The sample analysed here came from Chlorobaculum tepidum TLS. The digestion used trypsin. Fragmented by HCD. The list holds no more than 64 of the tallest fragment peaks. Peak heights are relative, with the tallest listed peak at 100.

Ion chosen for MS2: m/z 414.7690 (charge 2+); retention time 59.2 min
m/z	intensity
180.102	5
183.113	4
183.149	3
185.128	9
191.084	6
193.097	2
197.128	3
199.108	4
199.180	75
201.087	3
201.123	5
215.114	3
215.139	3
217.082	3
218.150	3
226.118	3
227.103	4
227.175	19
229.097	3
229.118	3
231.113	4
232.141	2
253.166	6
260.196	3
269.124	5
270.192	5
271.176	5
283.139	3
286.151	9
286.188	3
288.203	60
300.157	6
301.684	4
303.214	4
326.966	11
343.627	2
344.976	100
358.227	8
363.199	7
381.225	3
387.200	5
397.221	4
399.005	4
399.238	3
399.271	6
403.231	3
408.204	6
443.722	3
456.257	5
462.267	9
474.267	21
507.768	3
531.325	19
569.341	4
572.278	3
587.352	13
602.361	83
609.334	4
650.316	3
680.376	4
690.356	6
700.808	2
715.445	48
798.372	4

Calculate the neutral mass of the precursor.
827.523 Da, which is the difference m/z − 1.00728 multiplied by 2.

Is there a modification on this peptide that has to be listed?
No modification to report.

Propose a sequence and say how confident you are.
ILADIRK
ID confidence: fairly confident, 90%
Other contenders: none in contention

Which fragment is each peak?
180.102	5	?
183.113	4	?
183.149	3	?
185.128	9	?
191.084	6	?
193.097	2	?
197.128	3	?
199.108	4	?
199.180	75	a2
201.087	3	?
201.123	5	?
215.114	3	?
215.139	3	?
217.082	3	?
218.150	3	?
226.118	3	?
227.103	4	?
227.175	19	b2
229.097	3	?
229.118	3	?
231.113	4	?
232.141	2	?
253.166	6	?
260.196	3	?
269.124	5	?
270.192	5	?
271.176	5	?
283.139	3	?
286.151	9	?
286.188	3	y2-NH3
288.203	60	?
300.157	6	int(LAD)
301.684	4	y5(2+)
303.214	4	y2
326.966	11	?
343.627	2	?
344.976	100	?
358.227	8	y6(2+)
363.199	7	?
381.225	3	?
387.200	5	?
397.221	4	?
399.005	4	?
399.238	3	?
399.271	6	y3-NH3
403.231	3	?
408.204	6	?
443.722	3	?
456.257	5	int(ADIR)
462.267	9	?
474.267	21	?
507.768	3	?
531.325	19	y4
569.341	4	?
572.278	3	?
587.352	13	?
602.361	83	y5
609.334	4	?
650.316	3	?
680.376	4	?
690.356	6	?
700.808	2	?
715.445	48	y6
798.372	4	?

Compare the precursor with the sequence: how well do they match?
m/z calculated: 414.7687. Resulting error: +0.7 ppm.